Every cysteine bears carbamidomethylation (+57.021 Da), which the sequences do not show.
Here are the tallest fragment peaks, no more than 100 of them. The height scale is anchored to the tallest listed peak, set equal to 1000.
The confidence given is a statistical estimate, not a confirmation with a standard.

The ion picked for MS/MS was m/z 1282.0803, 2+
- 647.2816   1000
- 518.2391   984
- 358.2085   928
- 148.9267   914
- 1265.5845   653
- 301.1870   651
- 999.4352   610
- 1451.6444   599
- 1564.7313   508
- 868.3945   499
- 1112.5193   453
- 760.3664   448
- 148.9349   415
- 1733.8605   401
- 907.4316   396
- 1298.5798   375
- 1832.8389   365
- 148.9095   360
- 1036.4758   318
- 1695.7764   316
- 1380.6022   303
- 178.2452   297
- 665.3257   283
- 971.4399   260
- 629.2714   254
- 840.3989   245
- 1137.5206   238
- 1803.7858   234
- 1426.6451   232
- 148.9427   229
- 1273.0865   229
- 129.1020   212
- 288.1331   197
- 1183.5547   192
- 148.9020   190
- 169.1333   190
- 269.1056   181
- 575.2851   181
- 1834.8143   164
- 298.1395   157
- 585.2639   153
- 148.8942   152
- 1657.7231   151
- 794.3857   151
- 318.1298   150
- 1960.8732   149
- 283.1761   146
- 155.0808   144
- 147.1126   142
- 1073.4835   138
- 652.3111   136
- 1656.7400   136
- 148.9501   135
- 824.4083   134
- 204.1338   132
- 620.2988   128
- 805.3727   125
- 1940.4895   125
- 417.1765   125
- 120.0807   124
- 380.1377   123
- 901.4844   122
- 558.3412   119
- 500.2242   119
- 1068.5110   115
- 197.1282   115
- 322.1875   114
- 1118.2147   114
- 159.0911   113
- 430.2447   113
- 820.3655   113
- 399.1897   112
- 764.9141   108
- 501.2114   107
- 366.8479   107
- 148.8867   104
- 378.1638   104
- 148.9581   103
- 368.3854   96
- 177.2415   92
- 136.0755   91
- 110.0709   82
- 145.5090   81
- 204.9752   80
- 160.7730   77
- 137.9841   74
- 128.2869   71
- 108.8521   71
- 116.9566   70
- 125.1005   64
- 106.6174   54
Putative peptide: WTESVQHMIADGATEFIECGPGK - 99%
PTMs: only the fixed ones
Elemental formula: C111H167N29O37S2
Calculated mass: 2562.1519 Da
Precursor error: -2.3 ppm
Backbone bonds with an ion: 19 of 22
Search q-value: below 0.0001
From protein: Malonyl CoA-acyl carrier protein transacylase (fabD, A0A0H5B1Y7)
Location: 254-276
Neutral mass: 2562.146 Da
Fragment ions:
imm H: 110.0709
imm F: 120.0807
y1-H2O: 129.1020
y1: 147.1126
int. GP: 155.0808
imm W: 159.0911
y2: 204.1338
int. HM: 269.1056
y3-H2O: 283.1761
b2: 288.1331
y3: 301.1870
int. TES: 318.1298
y4: 358.2085
int. TEF: 378.1638
b3: 417.1765
y5-NH3: 501.2114
y5: 518.2391
b5-H2O: 585.2639
y6-H2O: 629.2714
y6: 647.2816
y7: 760.3664
a7: 840.3989
b7: 868.3945
y8: 907.4316
a8: 971.4399
b8: 999.4352
y9: 1036.4758
b9: 1112.5193
y10: 1137.5206
b10: 1183.5547
y12: 1265.5845
p-H2O^2+: 1273.0865
b11: 1298.5798
y13: 1380.6022
b13: 1426.6451
y14: 1451.6444
y15: 1564.7313
b15: 1656.7400
y16: 1695.7764
b16: 1803.7858
y17: 1832.8389
y18: 1960.8732

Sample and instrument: The sample was obtained from Prevotella intermedia ATCC 25611 = DSM 20706. The sample: strain: ATCC 25611. The peptides come from proteins digested with trypsin. The instrument used was Orbitrap Fusion Lumos.